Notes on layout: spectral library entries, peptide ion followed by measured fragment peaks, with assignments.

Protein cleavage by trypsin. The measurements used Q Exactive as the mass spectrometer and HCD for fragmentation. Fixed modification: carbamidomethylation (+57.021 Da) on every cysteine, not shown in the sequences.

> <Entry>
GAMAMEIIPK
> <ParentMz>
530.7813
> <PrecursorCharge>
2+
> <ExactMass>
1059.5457
#ProductMz|Relative intensity|assignment
84.0450|30|Imm-E-H2O
84.0815|81|Imm-K-NH3
85.0114|34|
86.0607|47|
86.0971|224|Imm-L/I
92.0171|41|
101.0715|109|a2
104.0534|505|Imm-M
104.0711|999|
110.0717|30|
120.0811|101|
129.0661|56|b2
129.1025|117|y1-H2O
130.0865|38|y1-NH3
136.0758|40|
147.1130|81|y1
173.1286|31|
175.0902|86|
175.1192|38|
178.0534|291|
199.1122|39|
203.0851|80|
210.0255|132|
215.0852|52|
226.1552|58|y2-H2O
243.1342|30|
244.1658|425|y2
251.0684|33|
260.1066|80|b3
261.0905|87|
280.1909|77|
302.1752|61|
320.1857|47|
332.1277|117|int AME
357.2499|39|y3
374.1746|88|int MEI
445.2122|99|int AMEI
513.2094|240|
730.4177|41|y6
801.4542|38|y7
Confidence: almost certain, 99%